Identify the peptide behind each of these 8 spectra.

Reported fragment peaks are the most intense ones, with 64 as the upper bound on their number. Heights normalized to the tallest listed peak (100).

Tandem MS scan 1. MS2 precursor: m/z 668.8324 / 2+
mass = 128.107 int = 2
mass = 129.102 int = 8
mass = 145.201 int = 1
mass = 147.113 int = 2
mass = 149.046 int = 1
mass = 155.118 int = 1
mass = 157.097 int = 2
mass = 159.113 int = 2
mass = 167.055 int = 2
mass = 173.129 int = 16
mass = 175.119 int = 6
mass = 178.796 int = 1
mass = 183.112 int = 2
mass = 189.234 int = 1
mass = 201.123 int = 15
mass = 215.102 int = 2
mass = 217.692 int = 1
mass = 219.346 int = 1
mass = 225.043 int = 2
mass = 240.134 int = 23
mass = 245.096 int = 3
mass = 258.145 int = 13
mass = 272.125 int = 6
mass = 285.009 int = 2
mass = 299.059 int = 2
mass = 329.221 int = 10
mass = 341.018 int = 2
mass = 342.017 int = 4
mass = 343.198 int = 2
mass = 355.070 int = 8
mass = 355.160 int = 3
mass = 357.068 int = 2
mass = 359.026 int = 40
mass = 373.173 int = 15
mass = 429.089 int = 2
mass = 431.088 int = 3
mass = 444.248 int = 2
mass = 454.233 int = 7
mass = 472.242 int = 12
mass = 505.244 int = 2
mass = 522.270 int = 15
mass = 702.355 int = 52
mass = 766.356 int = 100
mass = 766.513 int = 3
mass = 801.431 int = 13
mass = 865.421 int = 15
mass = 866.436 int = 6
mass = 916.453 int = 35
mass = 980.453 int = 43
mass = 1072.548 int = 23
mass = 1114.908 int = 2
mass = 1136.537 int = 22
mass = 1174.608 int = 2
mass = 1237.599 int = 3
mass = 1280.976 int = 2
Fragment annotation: 129.102 is internal GV-CO, 157.097 is internal GV, 173.129 is a2, 175.119 is y1, 183.112 is b2-H2O, 201.123 is b2, 215.102 is internal VD, 240.134 is b3-H2O, 245.096 is internal PM(+15.99), 258.145 is b3, 272.125 is internal GVD, 373.173 is internal TGVD, 444.248 is a5, 454.233 is b5-H2O, 472.242 is b5, 505.244 is y4-NH3, 522.270 is y4, 702.355 is y6-CH4SO, 766.356 is y6, 801.431 is y7-CH4SO, 865.421 is y7, 916.453 is y8-CH4SO, 980.453 is y8, 1072.548 is y10-CH4SO, 1136.537 is y10, 1237.599 is y11
Best hit: VTGVDVPM(+15.99)PYSR, probability 0.99
Modifications: oxidation on M8 | Observed mass: 1335.650 Da | Order not fixed by the main ion series: P7-M8, P9-S11

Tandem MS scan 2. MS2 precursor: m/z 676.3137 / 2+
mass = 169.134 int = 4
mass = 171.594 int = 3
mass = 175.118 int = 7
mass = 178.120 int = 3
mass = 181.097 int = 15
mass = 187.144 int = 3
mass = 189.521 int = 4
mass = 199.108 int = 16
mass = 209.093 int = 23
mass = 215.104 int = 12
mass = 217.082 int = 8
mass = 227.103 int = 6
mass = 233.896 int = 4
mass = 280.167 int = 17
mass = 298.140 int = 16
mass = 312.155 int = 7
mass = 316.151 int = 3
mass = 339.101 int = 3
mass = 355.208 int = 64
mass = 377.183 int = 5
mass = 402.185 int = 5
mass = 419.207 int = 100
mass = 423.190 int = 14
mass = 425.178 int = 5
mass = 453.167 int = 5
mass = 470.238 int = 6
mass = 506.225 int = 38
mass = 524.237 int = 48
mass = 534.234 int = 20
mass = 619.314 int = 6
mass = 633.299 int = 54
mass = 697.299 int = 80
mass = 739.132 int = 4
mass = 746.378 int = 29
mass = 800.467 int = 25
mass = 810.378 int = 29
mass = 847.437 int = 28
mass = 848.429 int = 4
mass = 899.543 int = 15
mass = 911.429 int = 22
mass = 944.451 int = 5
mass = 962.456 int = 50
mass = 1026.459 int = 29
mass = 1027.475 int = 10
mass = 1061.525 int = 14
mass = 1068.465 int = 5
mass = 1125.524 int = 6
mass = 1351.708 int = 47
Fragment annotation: 175.118 is y1, 199.108 is a2, 209.093 is b2-H2O, 215.104 is internal VD, 217.082 is internal DT, 227.103 is b2, 298.140 is internal VDT-H2O, 312.155 is internal PVD, 316.151 is internal VDT, 355.208 is y3-CH4SO, 402.185 is y3-NH3, 419.207 is y3, 423.190 is b4-H2O, 470.238 is y4-CH4SO, 524.237 is b5-H2O, 534.234 is y4, 633.299 is y5-CH4SO, 697.299 is y5, 746.378 is y6-CH4SO, 810.378 is y6, 911.429 is y7, 962.456 is y8-CH4SO, 1026.459 is y8, 1061.525 is y9-CH4SO, 1125.524 is y9
Best hit: EPVDTIYDPM(+15.99)R, probability 0.99
Modifications: oxidation on M10 | Observed mass: 1350.613 Da | Order not fixed by the main ion series: E1-P2, P9-M10

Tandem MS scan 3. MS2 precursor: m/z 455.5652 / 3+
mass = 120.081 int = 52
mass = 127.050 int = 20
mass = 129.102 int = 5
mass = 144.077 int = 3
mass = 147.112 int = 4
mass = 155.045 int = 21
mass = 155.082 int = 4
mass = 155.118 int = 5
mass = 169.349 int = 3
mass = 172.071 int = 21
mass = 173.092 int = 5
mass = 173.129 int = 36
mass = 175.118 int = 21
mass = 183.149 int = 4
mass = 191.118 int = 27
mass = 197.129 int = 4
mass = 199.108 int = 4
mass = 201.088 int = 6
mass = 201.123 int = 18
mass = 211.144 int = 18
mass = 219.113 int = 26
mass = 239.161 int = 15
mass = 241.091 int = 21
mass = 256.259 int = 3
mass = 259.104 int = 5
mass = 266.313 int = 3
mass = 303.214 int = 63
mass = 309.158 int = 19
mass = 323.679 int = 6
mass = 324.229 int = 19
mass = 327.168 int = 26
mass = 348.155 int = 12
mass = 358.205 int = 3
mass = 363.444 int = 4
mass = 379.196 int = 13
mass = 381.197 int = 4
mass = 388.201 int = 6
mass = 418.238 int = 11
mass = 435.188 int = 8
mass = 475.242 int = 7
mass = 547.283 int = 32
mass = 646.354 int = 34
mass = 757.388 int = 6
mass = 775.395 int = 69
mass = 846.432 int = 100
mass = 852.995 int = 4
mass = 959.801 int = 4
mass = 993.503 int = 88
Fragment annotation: 120.081 is immonium F, 144.077 is a2, 155.045 is b2-NH3, 172.071 is b2, 173.092 is internal AE-CO, 173.129 is internal SI-CO, 175.118 is y1, 191.118 is internal FA-CO, 201.088 is internal AE, 201.123 is internal SI, 219.113 is internal FA, 241.091 is b3-H2O, 259.104 is b3, 303.214 is y2, 323.679 is y5^2, 348.155 is internal FAE, 379.196 is y6-H2O^2, 388.201 is y6^2, 418.238 is y3, 547.283 is y4, 646.354 is y5, 757.388 is y6-H2O, 775.395 is y6, 846.432 is y7, 993.503 is y8
Best hit: GNSIFAEVEDKR, probability 0.99
Modifications: none | Observed mass: 1363.674 Da | Order not fixed by the main ion series: G1-N2

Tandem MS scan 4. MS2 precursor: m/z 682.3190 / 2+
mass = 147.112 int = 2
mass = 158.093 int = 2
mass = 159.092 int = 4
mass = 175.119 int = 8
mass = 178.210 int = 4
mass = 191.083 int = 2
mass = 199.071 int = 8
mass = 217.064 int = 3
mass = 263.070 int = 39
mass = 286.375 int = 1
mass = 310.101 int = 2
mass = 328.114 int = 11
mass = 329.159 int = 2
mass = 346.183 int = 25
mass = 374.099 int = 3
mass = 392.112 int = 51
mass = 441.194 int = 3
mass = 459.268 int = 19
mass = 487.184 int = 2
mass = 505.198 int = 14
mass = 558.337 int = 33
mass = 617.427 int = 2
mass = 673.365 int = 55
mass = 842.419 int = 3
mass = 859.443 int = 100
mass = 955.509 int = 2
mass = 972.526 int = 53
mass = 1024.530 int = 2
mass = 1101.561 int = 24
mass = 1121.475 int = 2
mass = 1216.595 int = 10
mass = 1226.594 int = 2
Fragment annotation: 158.093 is y1-NH3, 159.092 is immonium W, 175.119 is y1, 199.071 is b2-CH4SO, 263.070 is b2, 328.114 is b3-CH4SO, 329.159 is y3-NH3, 346.183 is y3, 374.099 is b3-H2O, 392.112 is b3, 459.268 is y4, 487.184 is b4-H2O, 505.198 is b4, 558.337 is y5, 673.365 is y6, 842.419 is y7-NH3, 859.443 is y7, 955.509 is y8-NH3, 972.526 is y8, 1101.561 is y9, 1216.595 is y10
Best hit: M(+15.99)DELWDVIGNR, probability 0.99
Modifications: oxidation on M1 | Observed mass: 1362.623 Da | Order not fixed by the main ion series: G9-N10

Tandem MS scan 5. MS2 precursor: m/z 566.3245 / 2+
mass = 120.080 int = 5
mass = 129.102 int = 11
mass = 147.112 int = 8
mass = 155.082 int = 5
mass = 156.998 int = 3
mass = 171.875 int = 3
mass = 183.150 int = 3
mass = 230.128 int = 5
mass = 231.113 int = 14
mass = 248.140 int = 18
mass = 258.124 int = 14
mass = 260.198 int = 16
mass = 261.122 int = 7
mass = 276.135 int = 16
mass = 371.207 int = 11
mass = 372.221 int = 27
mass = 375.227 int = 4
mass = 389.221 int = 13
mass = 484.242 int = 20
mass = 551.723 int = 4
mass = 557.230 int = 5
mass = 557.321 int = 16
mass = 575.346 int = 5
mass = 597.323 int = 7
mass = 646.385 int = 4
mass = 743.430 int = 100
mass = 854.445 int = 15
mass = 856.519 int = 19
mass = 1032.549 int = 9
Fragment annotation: 120.080 is immonium F, 129.102 is y1-H2O, 147.112 is y1, 248.140 is a2, 258.124 is b2-H2O, 260.198 is y2, 276.135 is b2, 371.207 is b3-H2O, 372.221 is y7^2, 375.227 is y3, 389.221 is b3, 484.242 is internal PASLD, 557.321 is parent-H2O^2, 575.346 is y5, 646.385 is y6, 743.430 is y7, 854.445 is b8-H2O, 856.519 is y8
Best hit: QFLPASLDLK, probability 0.99
Modifications: none | Observed mass: 1130.634 Da | Order not fixed by the main ion series: Q1-F2, S6-L7

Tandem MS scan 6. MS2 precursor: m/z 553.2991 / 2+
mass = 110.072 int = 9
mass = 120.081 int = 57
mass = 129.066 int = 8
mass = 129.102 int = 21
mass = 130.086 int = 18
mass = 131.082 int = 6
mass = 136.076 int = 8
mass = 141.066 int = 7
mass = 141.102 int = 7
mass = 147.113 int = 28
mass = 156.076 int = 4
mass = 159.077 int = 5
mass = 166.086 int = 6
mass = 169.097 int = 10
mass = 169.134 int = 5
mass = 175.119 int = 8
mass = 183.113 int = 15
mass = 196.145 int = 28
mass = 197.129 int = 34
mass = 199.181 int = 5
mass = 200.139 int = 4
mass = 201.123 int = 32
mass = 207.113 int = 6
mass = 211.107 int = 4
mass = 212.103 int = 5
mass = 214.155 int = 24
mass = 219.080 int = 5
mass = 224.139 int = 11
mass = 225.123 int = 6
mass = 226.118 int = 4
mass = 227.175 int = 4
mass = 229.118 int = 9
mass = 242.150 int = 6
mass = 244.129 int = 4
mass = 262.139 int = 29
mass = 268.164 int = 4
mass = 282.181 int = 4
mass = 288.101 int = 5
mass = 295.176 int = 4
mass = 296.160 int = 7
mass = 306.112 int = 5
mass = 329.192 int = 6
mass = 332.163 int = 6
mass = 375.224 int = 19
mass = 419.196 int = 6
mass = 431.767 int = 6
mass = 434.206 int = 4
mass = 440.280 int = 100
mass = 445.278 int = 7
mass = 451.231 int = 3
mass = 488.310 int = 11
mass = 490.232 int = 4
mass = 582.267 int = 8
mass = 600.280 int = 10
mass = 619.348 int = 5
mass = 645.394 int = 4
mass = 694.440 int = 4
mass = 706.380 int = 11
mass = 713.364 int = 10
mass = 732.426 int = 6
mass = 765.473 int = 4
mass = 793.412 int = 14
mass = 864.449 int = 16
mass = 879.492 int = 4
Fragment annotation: 129.102 is y1-H2O, 130.086 is y1-NH3, 147.113 is y1, 214.155 is a2, 224.139 is b2-H2O, 225.123 is b2-NH3, 242.150 is b2, 244.129 is y2-H2O, 262.139 is y2, 288.101 is internal SSM-H2O, 295.176 is b3-H2O, 296.160 is b3-NH3, 306.112 is internal SSM, 332.163 is internal SML, 375.224 is y3, 419.196 is internal SSML, 488.310 is y4, 600.280 is b6-H2O, 619.348 is y5, 706.380 is y6, 713.364 is b7-H2O, 793.412 is y7, 864.449 is y8
Best hit: QLASSMLLDK, probability 0.99
Modifications: none | Observed mass: 1104.584 Da | Order not fixed by the main ion series: Q1-L2

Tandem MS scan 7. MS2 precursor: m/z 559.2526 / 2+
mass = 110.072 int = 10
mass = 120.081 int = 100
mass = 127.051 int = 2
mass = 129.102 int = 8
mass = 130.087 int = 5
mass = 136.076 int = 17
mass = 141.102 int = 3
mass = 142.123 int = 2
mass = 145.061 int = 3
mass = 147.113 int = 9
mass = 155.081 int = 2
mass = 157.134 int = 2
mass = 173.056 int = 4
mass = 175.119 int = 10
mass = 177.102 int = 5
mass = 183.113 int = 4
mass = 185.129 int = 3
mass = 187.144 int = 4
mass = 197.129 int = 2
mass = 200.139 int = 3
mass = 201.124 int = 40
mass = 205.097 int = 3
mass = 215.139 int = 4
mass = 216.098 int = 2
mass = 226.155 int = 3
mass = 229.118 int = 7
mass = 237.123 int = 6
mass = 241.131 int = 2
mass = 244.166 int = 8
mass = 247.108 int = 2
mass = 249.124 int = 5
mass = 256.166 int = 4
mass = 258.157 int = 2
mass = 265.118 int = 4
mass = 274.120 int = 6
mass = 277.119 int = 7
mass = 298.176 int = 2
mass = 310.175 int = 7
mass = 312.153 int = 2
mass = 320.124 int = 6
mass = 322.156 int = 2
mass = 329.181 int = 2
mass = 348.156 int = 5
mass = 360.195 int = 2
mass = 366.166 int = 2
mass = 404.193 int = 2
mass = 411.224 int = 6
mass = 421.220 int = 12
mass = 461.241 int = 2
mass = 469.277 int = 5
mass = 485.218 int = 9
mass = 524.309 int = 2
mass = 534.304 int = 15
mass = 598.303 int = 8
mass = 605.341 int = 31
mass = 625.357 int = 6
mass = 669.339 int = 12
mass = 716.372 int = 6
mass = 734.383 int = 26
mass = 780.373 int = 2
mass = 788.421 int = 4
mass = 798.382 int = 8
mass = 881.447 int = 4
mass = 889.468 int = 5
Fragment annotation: 120.081 is immonium F, 136.076 is immonium Y, 145.061 is a2, 173.056 is b2, 175.119 is y1, 258.157 is y2-CH4SO, 320.124 is b3, 322.156 is y2, 348.156 is internal FEA, 421.220 is y3-CH4SO, 461.241 is internal FEAL, 485.218 is y3, 534.304 is y4-CH4SO, 598.303 is y4, 605.341 is y5-CH4SO, 669.339 is y5, 734.383 is y6-CH4SO, 780.373 is y6-H2O, 798.382 is y6, 881.447 is y7-CH4SO
Best hit: DGFEALYM(+15.99)R, probability 0.99
Modifications: oxidation on M8 | Observed mass: 1116.491 Da | Order not fixed by the main ion series: D1-G2

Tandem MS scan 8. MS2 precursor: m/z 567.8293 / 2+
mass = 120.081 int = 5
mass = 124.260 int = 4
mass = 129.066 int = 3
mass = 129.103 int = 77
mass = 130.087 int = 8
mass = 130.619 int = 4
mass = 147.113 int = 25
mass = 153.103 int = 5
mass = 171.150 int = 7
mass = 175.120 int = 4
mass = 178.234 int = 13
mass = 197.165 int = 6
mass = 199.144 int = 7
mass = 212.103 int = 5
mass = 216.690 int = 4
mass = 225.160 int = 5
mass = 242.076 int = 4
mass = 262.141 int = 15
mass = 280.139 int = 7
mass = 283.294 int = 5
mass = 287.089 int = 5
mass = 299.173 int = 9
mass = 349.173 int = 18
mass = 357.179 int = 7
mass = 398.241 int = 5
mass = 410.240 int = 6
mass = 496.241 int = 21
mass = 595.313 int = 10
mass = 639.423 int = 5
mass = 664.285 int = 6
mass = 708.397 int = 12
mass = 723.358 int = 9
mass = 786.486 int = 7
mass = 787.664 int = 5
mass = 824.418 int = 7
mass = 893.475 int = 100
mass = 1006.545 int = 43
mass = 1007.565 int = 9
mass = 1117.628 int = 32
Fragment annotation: 120.081 is immonium F, 129.103 is y1-H2O, 130.087 is y1-NH3, 147.113 is y1, 225.160 is b2-NH3, 262.141 is y2, 299.173 is internal LGQ, 349.173 is y3, 398.241 is internal GQIV, 410.240 is b4-NH3, 496.241 is y4, 595.313 is y5, 639.423 is b6, 708.397 is y6, 786.486 is b7, 893.475 is y8, 1006.545 is y9
Best hit: KLGQIVFSDK, probability 0.99
Modifications: none | Observed mass: 1133.644 Da | Order not fixed by the main ion series: G3-Q4

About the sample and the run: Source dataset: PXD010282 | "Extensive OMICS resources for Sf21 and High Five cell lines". The study's record names Spodoptera frugiperda and Trichoplusia ni. The proteins had been digested by trypsin. The software merged each recognised isotope cluster into one peak at charge 1.